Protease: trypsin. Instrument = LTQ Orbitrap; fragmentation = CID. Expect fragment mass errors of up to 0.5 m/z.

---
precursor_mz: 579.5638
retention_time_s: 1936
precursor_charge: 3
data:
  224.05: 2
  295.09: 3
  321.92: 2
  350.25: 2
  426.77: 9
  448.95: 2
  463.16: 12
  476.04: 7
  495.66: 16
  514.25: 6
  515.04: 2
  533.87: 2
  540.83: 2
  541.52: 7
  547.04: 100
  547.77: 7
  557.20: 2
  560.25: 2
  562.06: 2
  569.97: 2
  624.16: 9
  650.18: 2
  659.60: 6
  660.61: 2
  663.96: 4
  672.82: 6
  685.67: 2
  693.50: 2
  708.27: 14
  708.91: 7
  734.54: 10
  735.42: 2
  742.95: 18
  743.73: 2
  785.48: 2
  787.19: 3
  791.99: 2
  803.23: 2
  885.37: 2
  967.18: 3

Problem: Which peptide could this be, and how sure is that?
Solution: GPS[+79.9663]AT[+79.9663]PVDC[+57.0215]SLC[+57.0215]GKK - 99%

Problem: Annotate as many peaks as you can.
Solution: p-H3PO4^3+ 547.04 | y13-H3PO4^2+ 742.95 | y13-H3PO4^3+ 495.66 | y12^2+ 708.27 | y11-H3PO4^2+ 624.16 | y7^2+ 426.77 | b9-H2O^2+ 514.25 | y11^2+ 672.82 | y12-H3PO4^2+ 659.60 | y11-H2O^2+ 663.96 | b4-H3PO4 295.09 | y9^2+ 533.87 | b3-H3PO4 224.05 | b8 885.37

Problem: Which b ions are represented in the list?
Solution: b8.

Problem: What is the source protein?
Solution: Speedy protein A (Spdya, Q5IBH7), residues 219 to 233.

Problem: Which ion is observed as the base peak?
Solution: The peak at m/z 547.04 comes from p-H3PO4^3+, that is, the whole peptide after loss of phosphoric acid.